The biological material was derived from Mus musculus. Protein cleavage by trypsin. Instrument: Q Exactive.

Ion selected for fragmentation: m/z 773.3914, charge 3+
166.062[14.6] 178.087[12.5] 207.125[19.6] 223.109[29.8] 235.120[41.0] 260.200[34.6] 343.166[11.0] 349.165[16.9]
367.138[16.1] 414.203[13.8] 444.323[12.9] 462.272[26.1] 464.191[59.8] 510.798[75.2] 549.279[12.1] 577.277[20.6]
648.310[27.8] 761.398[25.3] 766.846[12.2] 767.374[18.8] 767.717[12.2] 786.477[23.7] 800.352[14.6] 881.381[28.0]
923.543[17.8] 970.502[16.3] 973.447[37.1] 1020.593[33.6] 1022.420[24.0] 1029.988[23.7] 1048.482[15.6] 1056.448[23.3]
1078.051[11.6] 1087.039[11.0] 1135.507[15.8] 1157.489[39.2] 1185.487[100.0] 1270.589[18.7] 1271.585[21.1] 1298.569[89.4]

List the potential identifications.
YSQYNERDEIPHNDIALLK
Estimated probability: 99%

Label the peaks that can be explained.
internal PH-CO	207.125
a2	223.109
internal PH	235.120
y2	260.200
internal NDI	343.166
internal PHN	349.165
internal HND	367.138
internal NDIA	414.203
y4	444.323
y8^2	462.272
internal PHND	464.191
y9^2	510.798
internal PHNDI	577.277
internal PHNDIA	648.310
b12^2	766.846
parent-NH3^3	767.717
y7	786.477
b14^2	881.381
y8	923.543
y16^2	970.502
b16^2	973.447
y9	1020.593
b17^2	1029.988
b8	1056.448
y18^2	1078.051
a9	1157.489
b9	1185.487
b10	1298.569

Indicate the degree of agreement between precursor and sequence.
m/z calculated: 773.3852. Resulting error: +8.0 ppm.